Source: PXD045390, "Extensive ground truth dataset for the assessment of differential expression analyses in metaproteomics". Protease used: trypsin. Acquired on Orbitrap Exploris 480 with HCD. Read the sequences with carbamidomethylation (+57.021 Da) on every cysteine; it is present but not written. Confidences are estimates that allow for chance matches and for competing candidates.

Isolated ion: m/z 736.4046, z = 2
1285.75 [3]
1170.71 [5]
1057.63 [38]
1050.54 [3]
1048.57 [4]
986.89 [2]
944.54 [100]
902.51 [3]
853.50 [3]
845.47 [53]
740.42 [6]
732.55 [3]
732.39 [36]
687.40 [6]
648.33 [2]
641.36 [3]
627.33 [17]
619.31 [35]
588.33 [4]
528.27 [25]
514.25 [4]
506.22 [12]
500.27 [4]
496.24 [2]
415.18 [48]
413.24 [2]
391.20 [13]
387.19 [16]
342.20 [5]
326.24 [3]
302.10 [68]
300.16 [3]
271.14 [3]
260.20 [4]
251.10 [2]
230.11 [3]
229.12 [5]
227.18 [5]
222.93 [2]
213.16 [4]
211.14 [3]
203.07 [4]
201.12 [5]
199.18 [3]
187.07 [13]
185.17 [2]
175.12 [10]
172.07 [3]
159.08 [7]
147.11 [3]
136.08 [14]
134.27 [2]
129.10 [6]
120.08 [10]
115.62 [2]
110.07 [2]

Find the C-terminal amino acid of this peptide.
Arginine, symbol R.

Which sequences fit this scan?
{"DADLIVLLIDSER": 0.99}

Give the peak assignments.
175.12 (y1), 391.20 (y3), 506.22 (y4), 619.31 (y5), 732.39 (y6), 845.47 (y7), 944.54 (y8), 1057.63 (y9), 1170.71 (y10), 1285.75 (y11), 187.07 (b2), 302.10 (b3), 415.18 (b4), 528.27 (b5), 627.33 (b6), 740.42 (b7), 853.50 (b8), 159.08 (a2), 387.19 (a4), 500.27 (a5), 199.18 (internal LI-CO), 201.12 (internal DL-CO), 203.07 (internal DS), 227.18 (internal LI), 229.12 (internal DL), 300.16 (internal ADL), 326.24 (internal LIV), 342.20 (internal DLI)

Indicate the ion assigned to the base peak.
The ion at m/z 944.54 is y8, corresponding to the last 8 residues (VLLIDSER), charge 1+.

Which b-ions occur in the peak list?
b2, b3, b4, b5, b6, b7 and b8.

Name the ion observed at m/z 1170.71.
m/z 1170.71 is due to y10, that is, the last 10 residues (LIVLLIDSER), charge 1+.